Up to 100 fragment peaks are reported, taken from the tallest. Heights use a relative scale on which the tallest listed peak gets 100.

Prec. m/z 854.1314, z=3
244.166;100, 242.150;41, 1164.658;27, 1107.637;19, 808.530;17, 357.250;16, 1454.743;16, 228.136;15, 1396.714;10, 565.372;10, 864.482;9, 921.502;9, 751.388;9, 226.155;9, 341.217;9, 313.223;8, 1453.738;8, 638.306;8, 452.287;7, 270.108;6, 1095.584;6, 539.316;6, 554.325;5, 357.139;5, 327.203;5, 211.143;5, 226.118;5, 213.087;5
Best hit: IGAVVSFHGGGLTAEGPDSPQLLIPK, probability 0.90
Mods: none
Chemical formula: C116H186N30O35
Bond coverage: 8 of 25
From protein: Carboxymethylenebutenolidase (CCNA_02443, A0A0H3C9S8)
Taxon: Caulobacter vibrioides
Interpreted peaks: 244.166 [y2], 242.150 [b3], 1164.658 [y11], 1107.637 [y10], 808.530 [y7], 357.250 [y3], 1396.714 [b15], 565.372 [int. PQLLI], 226.155 [y2-H2O], 341.217 [b4], 313.223 [a4], 1453.738 [b16], 452.287 [int. PQLL], 270.108 [int. GPD], 1095.584 [b12], 554.325 [y10++], 357.139 [int. GPDS], 327.203 [int. GAVV], 211.143 [int. IP], 226.118 [int. PQ], 213.087 [int. PD]

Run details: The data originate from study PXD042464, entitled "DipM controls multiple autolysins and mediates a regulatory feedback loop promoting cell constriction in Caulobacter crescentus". Sampled organism(s): Caulobacter vibrioides. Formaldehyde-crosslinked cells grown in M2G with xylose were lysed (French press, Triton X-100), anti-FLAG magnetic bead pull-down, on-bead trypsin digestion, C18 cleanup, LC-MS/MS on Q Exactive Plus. The protein sample was treated with trypsin for digestion. Data were collected with HCD fragmentation on Q Exactive Plus.